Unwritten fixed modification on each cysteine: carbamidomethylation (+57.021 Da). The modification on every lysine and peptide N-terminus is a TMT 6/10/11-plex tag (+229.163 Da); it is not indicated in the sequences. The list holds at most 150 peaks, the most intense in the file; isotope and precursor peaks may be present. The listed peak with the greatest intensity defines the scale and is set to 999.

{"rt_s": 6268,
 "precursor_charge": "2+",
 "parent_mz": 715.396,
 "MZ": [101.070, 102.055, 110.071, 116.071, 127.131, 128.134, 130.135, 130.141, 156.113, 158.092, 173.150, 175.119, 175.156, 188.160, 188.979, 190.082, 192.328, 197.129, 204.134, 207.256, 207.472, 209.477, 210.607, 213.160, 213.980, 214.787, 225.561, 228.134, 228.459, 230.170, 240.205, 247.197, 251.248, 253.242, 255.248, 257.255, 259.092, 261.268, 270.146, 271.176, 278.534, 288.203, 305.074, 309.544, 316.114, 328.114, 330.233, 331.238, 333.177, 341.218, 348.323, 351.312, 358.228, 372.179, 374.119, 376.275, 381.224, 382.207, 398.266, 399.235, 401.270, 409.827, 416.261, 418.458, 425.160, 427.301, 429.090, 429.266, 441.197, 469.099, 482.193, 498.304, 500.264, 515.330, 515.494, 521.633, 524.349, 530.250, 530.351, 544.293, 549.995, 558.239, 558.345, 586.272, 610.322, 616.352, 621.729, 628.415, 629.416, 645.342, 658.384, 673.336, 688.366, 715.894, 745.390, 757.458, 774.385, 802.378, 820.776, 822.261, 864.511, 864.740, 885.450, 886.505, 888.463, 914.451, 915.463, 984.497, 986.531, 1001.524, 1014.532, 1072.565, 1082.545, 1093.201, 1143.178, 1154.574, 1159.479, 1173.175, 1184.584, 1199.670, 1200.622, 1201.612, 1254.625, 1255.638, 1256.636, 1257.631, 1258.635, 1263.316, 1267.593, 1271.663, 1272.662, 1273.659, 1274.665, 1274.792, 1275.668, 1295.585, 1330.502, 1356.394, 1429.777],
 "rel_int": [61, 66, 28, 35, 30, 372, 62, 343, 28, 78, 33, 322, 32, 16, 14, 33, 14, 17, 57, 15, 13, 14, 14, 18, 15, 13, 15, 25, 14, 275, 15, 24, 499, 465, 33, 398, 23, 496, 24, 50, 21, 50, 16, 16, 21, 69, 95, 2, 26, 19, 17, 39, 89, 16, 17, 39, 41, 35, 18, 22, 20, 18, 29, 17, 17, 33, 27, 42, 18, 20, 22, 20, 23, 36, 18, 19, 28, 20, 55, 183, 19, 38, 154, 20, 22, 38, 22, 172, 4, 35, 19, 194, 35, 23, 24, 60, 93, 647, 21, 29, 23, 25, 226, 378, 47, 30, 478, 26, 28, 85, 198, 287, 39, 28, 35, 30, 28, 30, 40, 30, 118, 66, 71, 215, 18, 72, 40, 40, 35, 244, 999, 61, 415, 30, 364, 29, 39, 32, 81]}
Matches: {"QADEELVQLR": "99%"}
Modified residues: only the fixed ones | Elemental formula: C58[13C]4H105N16[15N]O21 | Intensity explained: 42% | Precursor neutral mass: 1428.777 Da | Order taken from the database: none
Peak annotations: 802.378 b5 | 915.463 b6 | 886.505 y7 | 128.134 reporter ion | 130.141 reporter ion | 175.119 y1 | 1072.565 y9 | 230.170 tag ion | 1014.532 b7 | 673.336 b4 | 544.293 b3 | 628.415 y5 | 330.233 a1 | 774.385 a5 | 358.228 b1 | 1001.524 y8 | 1429.777 prec | 158.092 y1-NH3 | 102.055 imm(E) | 130.135 reporter ion | 101.070 imm(Q) | 757.458 y6 | 271.176 y2-NH3 | 288.203 y2 | 429.266 b2 | 515.330 y4 | 645.342 a4 | 127.131 reporter ion | 416.261 y3 | 986.531 a7 | 984.497 y8-NH3 | 399.235 y3-NH3 | 316.114 internal ADE | 498.304 y4-NH3 | 401.270 a2 | 341.218 internal LVQ | 374.119 internal DEE | 372.179 internal EEL | 629.416 y5 isotope | 331.238 a1 isotope

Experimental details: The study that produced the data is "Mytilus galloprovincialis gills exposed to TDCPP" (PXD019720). Origin (species): Mytilus galloprovincialis. Recorded for this sample: run type: fraction series; material: gills; mixed conditions: control, solvent control (acetone) and TDCPP 10 µg/L at 7 and 28 days; extract: high pH reversed-phase peptide fraction; fraction: fraction 1. Proteolysis: trypsin. The mass spectrometer was LTQ Orbitrap Elite.